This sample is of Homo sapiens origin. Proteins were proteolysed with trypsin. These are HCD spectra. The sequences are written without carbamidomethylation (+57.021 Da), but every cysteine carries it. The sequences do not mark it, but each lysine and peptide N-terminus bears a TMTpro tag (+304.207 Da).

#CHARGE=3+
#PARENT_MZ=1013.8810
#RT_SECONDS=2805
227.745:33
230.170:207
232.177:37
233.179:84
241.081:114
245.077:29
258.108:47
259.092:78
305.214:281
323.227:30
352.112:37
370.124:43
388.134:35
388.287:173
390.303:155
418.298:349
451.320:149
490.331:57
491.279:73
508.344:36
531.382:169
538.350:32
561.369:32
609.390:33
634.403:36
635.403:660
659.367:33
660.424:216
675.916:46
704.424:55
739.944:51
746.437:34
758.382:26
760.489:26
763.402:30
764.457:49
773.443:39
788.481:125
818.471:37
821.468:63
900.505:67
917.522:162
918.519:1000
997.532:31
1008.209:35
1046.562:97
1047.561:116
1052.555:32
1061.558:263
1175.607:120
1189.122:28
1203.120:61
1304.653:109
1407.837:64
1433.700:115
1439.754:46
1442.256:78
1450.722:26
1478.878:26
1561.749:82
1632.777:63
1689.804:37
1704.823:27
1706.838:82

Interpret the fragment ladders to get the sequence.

Neutral precursor mass: 3038.621 Da, from m/z 1013.8810 at charge 3+.

y ladder, read from the C-terminal end, beginning with water plus a proton (19.018):
y1 451.320: +432.302 = K(+304.21)
y2 538.350: +87.030 = S
y3 635.403: +97.053 = P
y 821.468: +186.065 = a gap consistent with W, or A + D, or E + G
y 918.519: +97.051 = P
y 1407.837: +489.318 = a gap consistent with G + K(+304.21)
y 1478.878: +71.041 = A
From the last y ion up to MH+: 1560.75 = a gap (residues unknown)

From a start of one proton (1.007), the b ions read from the N-terminal end:
b1 418.298: +417.291 = L/I with the terminal +304.21
b2 531.382: +113.084 = L/I
b3 660.424: +129.042 = E
b4 788.481: +128.057 = Q
b5 917.522: +129.041 = E
b6 1046.562: +129.040 = E
b7 1175.607: +129.045 = E
b8 1304.653: +129.046 = E
b9 1433.700: +129.047 = E
b10 1561.749: +128.049 = Q
b11 1632.777: +71.028 = A
b12 1689.804: +57.027 = G

Given the precursor mass, the b ion at 1689.804 and the y ion at 918.519 break bonds that are 432.31 apart: K(+304.21)

These singly charged ions give only part of the sequence: LLEQEEEEEQAGKP(186.065 Da)PSK. Each L may be isoleucine.

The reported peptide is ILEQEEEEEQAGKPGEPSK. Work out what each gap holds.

GE accounts for the 186.065 gap (calc. 186.064).
Its calculated mass is 3038.623 Da, and the precursor gives 3038.621.

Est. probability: 99%
Fragment matches: 451.32 is y1 | 538.35 is y2 | 635.40 is y3 | 821.47 is y5 | 918.52 is y6 | 675.92 is y7++ | 1407.84 is y8 | 704.42 is y8++ | 1478.88 is y9 | 739.94 is y9++ | 997.53 is y13++ | 418.30 is b1 | 531.38 is b2 | 660.42 is b3 | 788.48 is b4 | 917.52 is b5 | 1046.56 is b6 | 1175.61 is b7 | 1304.65 is b8 | 1433.70 is b9 | 1561.75 is b10 | 1632.78 is b11 | 1689.80 is b12 | 1061.56 is b13++ | 1203.12 is b16++ | 746.44 is y4-H2O | 900.51 is b5-NH3 | 1052.56 is b13-H2O++ | 390.30 is a1 | 760.49 is a4 | 1008.21 is precursor-NH3+++ | 241.08 is int. EE-H2O | 258.11 is int. EQ | 259.09 is int. EE | 370.12 is int. EEE-H2O | 388.13 is int. EEE | 490.33 is int. GK | 561.37 is int. AGK | 305.21 is intact tag | 1047.56 is b6 M+1